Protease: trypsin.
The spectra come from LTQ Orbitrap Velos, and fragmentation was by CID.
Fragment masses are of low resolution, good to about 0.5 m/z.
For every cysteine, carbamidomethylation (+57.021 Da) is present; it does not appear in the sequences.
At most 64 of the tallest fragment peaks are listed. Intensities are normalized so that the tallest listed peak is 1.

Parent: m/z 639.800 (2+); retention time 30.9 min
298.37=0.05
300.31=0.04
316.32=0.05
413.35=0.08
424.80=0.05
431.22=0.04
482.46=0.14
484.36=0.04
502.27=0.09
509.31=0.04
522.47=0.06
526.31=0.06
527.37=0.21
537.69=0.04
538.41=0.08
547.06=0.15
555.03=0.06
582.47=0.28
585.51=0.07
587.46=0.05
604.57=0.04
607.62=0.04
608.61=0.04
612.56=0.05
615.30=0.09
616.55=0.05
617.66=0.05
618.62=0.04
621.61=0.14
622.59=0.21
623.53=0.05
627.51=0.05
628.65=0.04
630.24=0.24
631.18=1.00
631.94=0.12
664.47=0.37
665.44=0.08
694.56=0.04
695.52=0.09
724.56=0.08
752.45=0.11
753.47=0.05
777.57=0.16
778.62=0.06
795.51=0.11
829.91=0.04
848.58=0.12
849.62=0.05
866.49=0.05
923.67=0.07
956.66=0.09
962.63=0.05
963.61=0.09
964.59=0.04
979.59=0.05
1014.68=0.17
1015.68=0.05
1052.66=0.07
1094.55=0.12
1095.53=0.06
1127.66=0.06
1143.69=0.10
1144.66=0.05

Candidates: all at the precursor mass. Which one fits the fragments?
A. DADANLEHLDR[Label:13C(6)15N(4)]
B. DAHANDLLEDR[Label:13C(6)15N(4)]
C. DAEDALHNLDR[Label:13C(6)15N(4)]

Answer: C (DAEDALHNLDR[Label:13C(6)15N(4)]). Matched b and y ion counts: 7 for A, 6 for B and 19 for C.

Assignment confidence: 99%
What each peak is: 300.31 -> y2 | 316.32 -> b3 | 413.35 -> y3 | 431.22 -> b4 | 482.46 -> y8++ | 484.36 -> b5-H2O | 502.27 -> b5 | 509.31 -> y4-H2O | 527.37 -> y4 | 547.06 -> y9++ | 582.47 -> y10++ | 615.30 -> b6 | 631.18 -> prec-H2O++ | 664.47 -> y5 | 665.44 -> y5 13C | 752.45 -> b7 | 753.47 -> b7 13C | 777.57 -> y6 | 778.62 -> y6 13C | 848.58 -> y7 | 849.62 -> y7 13C | 866.49 -> b8 | 963.61 -> y8 | 964.59 -> y8 13C | 979.59 -> b9 | 1094.55 -> b10 | 1095.53 -> b10 13C